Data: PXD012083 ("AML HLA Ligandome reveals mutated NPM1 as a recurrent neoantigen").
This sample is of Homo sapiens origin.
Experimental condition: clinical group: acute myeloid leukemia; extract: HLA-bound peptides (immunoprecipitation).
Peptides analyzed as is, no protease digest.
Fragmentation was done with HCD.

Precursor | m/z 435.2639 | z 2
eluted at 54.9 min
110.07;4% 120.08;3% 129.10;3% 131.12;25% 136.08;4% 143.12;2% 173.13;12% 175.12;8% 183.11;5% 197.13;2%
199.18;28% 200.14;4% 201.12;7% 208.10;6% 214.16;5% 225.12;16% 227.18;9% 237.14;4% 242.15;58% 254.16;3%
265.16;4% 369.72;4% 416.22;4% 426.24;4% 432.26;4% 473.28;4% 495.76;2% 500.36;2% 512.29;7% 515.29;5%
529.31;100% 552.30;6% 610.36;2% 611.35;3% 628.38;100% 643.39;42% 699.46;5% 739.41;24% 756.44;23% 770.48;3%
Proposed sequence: LQVPRSGL 80%; or LQVPSAVR 20%
Precursor neutral mass: 868.513 Da
Labelled peaks under the best match: 432.26 [y(4)] | 529.31 [y(5)] | 265.16 [y(5) 2+] | 628.38 [y(6)] | 756.44 [y(7)] | 242.15 [b(2)] | 369.72 [b(7) 2+] | 512.29 [y(5)-NH3] | 610.36 [y(6)-H2O] | 611.35 [y(6)-NH3] | 739.41 [y(7)-NH3] | 225.12 [b(2)-NH3] | 214.16 [a(2)] | 197.13 [internal VP] | 254.16 [internal PR]